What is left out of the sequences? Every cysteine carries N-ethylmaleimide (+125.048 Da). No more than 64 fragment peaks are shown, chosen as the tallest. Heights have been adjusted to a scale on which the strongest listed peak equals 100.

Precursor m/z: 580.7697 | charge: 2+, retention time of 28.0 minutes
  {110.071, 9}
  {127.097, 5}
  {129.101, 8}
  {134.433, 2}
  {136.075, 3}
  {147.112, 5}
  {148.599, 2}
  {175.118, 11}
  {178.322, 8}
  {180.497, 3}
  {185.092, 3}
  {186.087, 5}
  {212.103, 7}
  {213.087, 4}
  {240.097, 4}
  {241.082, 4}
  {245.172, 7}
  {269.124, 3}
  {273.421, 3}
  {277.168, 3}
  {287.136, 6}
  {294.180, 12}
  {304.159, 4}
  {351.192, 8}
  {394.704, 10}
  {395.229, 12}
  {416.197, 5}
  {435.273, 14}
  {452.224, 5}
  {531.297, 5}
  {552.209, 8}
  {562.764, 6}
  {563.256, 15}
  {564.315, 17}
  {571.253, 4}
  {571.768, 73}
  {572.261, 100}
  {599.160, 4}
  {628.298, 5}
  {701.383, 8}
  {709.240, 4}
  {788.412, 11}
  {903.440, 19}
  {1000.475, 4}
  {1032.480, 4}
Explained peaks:
mz,ion
175.118,y1
435.273,y3
564.315,y4
701.383,y5
351.192,y5^2
788.412,y6
394.704,y6^2
903.440,y7
452.224,y7^2
1032.480,y8
240.097,b2-H2O
241.082,b2-NH3
709.240,b6-NH3
571.768,parent-H2O^2
572.261,parent-NH3^2
110.071,H immonium
Putative IDs:
- QEDSHEFLR 0.99
Mods: none; Molecular formula: C49H73N15O18; Share of listed intensity explained: 65%

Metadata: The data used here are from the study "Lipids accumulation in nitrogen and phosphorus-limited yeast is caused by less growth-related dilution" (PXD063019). Species listed for the study: Yarrowia lipolytica and Rhodotorula toruloides. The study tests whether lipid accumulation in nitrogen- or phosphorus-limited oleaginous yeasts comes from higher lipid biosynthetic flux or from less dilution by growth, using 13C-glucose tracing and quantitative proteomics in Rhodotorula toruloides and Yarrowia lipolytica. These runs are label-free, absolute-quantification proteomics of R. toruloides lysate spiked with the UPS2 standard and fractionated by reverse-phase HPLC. Sample details: strain: IFO0880; material: cells; method: label-free data-dependent acquisition, Orbitrap Fusion Lumos. Digestion of the proteins employed trypsin. The fragmentation method was HCD.